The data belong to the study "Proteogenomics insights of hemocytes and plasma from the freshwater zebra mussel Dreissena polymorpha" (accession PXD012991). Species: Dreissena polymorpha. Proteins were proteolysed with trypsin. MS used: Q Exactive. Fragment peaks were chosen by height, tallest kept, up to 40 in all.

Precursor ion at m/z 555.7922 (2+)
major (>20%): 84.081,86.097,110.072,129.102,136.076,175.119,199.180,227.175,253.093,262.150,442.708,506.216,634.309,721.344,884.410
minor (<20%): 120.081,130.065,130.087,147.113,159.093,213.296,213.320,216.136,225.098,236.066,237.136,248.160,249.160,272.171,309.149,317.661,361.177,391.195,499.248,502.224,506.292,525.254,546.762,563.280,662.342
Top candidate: LIYSKDESR, 0.99
Modifications: none
Chemical formula: C48H79N13O17
Calculated mass: 1109.5717 Da
Mass error: -1.7 ppm
Explained intensity: 66%
Backbone bonds with an ion: 8 of 8
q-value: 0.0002
From protein: Tetratricopeptide SHNi-TPR domain-containing protein (DPMN_192605, A0A9D3Y3S3)
Protein positions: 424-432
Protein's organism: Dreissena polymorpha
Measured neutral mass: 1109.570 Da
Annotation: y1 = 175.119; y2 = 262.150; y3 = 391.195; y4 = 506.216; y5 = 634.309; y5^2 = 317.661; y6 = 721.344; y6^2 = 361.177; y7 = 884.410; y7^2 = 442.708; y8^2 = 499.248; b2 = 227.175; y5-NH3^2 = 309.149; a2 = 199.180; internal-SK = 216.136; K-NH3 immonium = 84.081; L/I immonium = 86.097; Y immonium = 136.076